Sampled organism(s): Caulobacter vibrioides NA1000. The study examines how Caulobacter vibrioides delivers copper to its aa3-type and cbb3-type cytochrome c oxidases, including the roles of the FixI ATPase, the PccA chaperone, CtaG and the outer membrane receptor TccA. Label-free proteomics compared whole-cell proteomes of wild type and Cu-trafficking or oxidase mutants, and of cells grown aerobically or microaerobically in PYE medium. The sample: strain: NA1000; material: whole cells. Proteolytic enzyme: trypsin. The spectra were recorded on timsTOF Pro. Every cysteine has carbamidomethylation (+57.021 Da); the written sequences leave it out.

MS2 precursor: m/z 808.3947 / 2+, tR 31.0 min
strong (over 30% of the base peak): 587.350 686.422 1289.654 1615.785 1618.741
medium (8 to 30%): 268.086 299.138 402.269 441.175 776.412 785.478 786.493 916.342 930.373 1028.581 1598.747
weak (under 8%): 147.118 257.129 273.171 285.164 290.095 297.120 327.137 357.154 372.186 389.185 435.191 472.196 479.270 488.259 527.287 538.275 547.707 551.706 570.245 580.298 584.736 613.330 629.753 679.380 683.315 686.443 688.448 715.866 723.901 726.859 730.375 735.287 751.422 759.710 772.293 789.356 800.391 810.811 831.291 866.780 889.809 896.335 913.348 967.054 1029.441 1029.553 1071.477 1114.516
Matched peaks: a2 at 299.138 | b2 at 327.137 | y4 at 402.269 | b3 at 441.175 | y6 at 587.350 | y7 at 686.422 | y13++ at 726.859 | y8 at 785.478 | b6 at 831.291 | b7-NH3 at 913.348 | b7 at 930.373 | y10 at 1028.581 | b8 at 1029.441 | y12 at 1289.654 | prec at 1615.785
Call: YYNM(+15.99)DQVVGQALAK - 99%
Modified residues: oxidation on M4
Formula: C71H110N18O23S
Precursor mass error: +2.3 ppm
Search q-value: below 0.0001
Protein match: UDP-galactopyranose mutase (CCNA_00465, A0A0H3C4Q9)
Location: 350-363
Species: Caulobacter vibrioides
Neutral mass: 1614.775 Da